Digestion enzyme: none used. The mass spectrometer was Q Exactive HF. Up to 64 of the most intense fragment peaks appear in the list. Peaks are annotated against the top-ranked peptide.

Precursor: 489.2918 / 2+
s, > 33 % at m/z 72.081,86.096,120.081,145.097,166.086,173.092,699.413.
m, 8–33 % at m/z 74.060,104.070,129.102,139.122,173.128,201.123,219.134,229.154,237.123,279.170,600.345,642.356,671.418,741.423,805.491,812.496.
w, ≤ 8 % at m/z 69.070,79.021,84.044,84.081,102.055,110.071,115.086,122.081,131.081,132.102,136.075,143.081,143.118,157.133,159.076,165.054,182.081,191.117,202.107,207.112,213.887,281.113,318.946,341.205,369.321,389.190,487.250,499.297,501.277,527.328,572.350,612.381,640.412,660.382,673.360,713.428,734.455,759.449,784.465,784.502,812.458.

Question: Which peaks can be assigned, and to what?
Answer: 72.081 imm V; 74.060 a1; 86.096 imm L/I; 115.086 internal-AA-CO; 120.081 imm F; 143.081 internal-AA; 145.097 a2; 166.086 y1; 173.092 b2; 279.170 y2; 341.205 b7-H2O²⁺; 501.277 b5; 572.350 a6; 600.345 b6; 671.418 a7; 699.413 b7; 734.455 y6; 784.502 a8; 805.491 y7; 812.496 b8

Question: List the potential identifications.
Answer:
* TAATRVVIF, 0.99

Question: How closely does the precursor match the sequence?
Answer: Computed m/z 489.2926, giving -1.6 ppm error.

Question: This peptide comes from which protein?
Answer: DNA excision repair protein ERCC-6-like (ERCC6L, Q2NKX8, Homo sapiens), residues 546 to 554.

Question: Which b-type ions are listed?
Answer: b2, b5, b6, b7 and b8.